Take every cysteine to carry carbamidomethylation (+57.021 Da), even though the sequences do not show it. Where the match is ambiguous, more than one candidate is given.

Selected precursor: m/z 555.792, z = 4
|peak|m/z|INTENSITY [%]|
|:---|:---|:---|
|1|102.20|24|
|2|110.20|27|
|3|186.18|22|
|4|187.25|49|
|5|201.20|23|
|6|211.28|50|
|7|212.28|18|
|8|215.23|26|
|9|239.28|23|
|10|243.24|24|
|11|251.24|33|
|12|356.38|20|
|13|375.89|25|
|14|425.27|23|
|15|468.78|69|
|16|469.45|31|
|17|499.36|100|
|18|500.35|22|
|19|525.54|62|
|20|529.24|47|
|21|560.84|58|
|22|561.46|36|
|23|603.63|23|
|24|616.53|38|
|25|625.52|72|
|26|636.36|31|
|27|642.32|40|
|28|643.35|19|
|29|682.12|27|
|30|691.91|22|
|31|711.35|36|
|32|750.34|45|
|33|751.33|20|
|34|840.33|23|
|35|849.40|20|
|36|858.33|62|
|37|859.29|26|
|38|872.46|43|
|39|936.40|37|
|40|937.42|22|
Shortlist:
1) HLYDLSELEALSVNHPNLR (prob. 99%)
Formula: C98H154N28O31
Calculated monoisotopic mass: 2219.1335 Da
Matched intensity: 67%
Bonds covered: 12 of 18
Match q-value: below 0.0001
Neutral mass: 2219.139 Da
Order not shown by the fragments: H1-L2, Y3-D4, S6-E7, P16-R19
Assigned peaks: 110.20 H immonium; 251.24 b2; 375.89 y6(2+); 425.27 y7(2+); 468.78 y8(2+); 499.36 y4; 500.35 y4 iso1; 525.54 y9(2+); 529.24 b4; 560.84 y10(2+); 625.52 y11(2+); 636.36 y5; 642.32 b5; 643.35 b5 iso1; 682.12 y12(2+); 711.35 b6-18; 750.34 y6; 751.33 y6 iso1; 840.33 b7-18; 849.40 y7; 858.33 b7; 859.29 b7 iso1; 936.40 y8; 937.42 y8 iso1

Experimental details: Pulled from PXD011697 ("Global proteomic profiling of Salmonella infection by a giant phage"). Organism(s): Salmonella phage SPN3US. Recorded for this sample: material: cells; medium: M9CA medium with glucose. Proteins were digested with trypsin. The instrument was Orbitrap Fusion Lumos. Fragment masses are of low resolution, good to about 0.5 m/z.